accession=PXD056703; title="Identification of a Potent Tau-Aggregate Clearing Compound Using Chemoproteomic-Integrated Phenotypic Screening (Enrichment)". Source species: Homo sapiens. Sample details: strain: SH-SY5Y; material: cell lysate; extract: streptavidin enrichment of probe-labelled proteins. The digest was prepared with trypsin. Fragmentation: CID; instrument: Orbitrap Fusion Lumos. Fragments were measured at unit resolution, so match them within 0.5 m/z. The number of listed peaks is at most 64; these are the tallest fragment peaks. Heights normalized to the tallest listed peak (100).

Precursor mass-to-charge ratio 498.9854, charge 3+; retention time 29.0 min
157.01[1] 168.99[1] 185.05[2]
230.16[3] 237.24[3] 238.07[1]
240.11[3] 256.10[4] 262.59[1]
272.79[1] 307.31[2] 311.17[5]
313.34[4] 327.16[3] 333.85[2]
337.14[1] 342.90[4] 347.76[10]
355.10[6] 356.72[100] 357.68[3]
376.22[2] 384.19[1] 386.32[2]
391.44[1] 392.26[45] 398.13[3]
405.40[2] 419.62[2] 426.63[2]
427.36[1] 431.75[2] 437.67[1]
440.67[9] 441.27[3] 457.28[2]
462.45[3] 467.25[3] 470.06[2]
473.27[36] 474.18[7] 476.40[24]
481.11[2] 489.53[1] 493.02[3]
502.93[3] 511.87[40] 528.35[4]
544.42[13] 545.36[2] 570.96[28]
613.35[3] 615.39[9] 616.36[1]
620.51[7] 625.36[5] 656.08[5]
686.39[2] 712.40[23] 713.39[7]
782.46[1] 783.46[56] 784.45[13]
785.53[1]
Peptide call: SPAVK[+229.1629]PAAAPK[+229.1629] (high)
Mods: a TMT 6/10/11-plex tag on K5 and a TMT 6/10/11-plex tag on K11; Calculated mass: 1493.9335 Da; Error: +0.6 ppm; Protein match: Nucleolar and coiled-body phosphoprotein 1 (NOLC1, Q14978); Precursor neutral mass: 1493.934 Da
Fragment matches: b2 at 185.05; b3 at 256.10; a4 at 327.16; b5-H2O++ at 347.76; b4 at 355.10; b5++ at 356.72; y6++ at 392.26; b6++ at 405.40; b7++ at 440.67; y2 at 473.27; y2 isotope at 474.18; b8++ at 476.40; b9++ at 511.87; y3 at 544.42; y3 isotope at 545.36; y7++ at 570.96; y4 at 615.39; y4 isotope at 616.36; y8++ at 620.51; y9++ at 656.08; b5 at 712.40; b5 isotope at 713.39; y6 at 783.46; y6 isotope at 784.45